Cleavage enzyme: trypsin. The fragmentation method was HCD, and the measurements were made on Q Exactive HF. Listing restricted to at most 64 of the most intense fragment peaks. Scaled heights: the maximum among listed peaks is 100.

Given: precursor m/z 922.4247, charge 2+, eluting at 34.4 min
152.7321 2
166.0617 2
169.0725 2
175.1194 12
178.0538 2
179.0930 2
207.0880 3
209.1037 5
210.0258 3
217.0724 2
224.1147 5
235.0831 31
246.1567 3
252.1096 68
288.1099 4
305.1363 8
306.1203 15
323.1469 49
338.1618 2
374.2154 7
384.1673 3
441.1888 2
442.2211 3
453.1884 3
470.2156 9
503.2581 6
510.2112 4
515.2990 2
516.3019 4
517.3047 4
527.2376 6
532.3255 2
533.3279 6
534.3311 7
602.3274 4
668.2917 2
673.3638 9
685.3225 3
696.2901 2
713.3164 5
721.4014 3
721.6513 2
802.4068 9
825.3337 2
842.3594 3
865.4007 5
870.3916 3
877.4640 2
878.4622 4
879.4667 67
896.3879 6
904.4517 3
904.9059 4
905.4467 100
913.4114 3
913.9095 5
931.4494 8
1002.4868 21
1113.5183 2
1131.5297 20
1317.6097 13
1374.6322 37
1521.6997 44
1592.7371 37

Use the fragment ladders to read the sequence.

The neutral mass calculated from the precursor m/z 922.4247 and charge 2+ is 1842.835 Da.

y series, C-terminal end first, starting from the mass of water plus a proton (19.018):
y1 175.1194: +156.1016 = R
y2 246.1567: +71.0373 = A
y3 374.2154: +128.0587 = Q
y4 503.2581: +129.0427 = E
y5 602.3274: +99.0693 = V
y6 673.3638: +71.0364 = A
y7 802.4068: +129.0430 = E
y8 931.4494: +129.0426 = E
y9 1002.4868: +71.0374 = A
y10 1131.5297: +129.0429 = E
y11 1317.6097: +186.0800 = W
y12 1374.6322: +57.0225 = G
y13 1521.6997: +147.0675 = F
y14 1592.7371: +71.0374 = A
Gap between the last y ion and the whole peptide (MH+): 251.11 = a gap that fits H + N (order open)

b series, reading in from the N-terminus, initial value a proton (1.007):
b2 252.1096: +251.1023 = a gap that fits H + N (order open)
b3 323.1469: +71.0373 = A
b4 470.2156: +147.0687 = F
b5 527.2376: +57.0220 = G
b6 713.3164: +186.0788 = W
b7 842.3594: +129.0430 = E

Putting the steps together: {251.1023}AFGWEAEEAVEQAR. This is not a full sequence.

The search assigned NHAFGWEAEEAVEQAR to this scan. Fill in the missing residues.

- NH: calculated 251.102, observed 251.1023
Calculated mass 1842.829 Da; observed 1842.835 Da.

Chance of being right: 0.99
Fragment assignments:
175.1194	y1
209.1037	internal-HA
224.1147	a2
235.0831	b2-NH3
246.1567	y2
252.1096	b2
305.1363	b3-H2O
306.1203	b3-NH3
323.1469	b3
374.2154	y3
442.2211	a4
453.1884	b4-NH3
470.2156	b4
503.2581	y4
510.2112	b5-NH3
527.2376	b5
602.3274	y5
673.3638	y6
685.3225	a6
696.2901	b6-NH3
713.3164	b6
802.4068	y7
825.3337	b7-NH3
842.3594	b7
865.4007	y15^2
913.9095	precursor-NH3^2
931.4494	y8
1002.4868	y9
1113.5183	y10-H2O
1131.5297	y10
1317.6097	y11
1374.6322	y12
1521.6997	y13
1592.7371	y14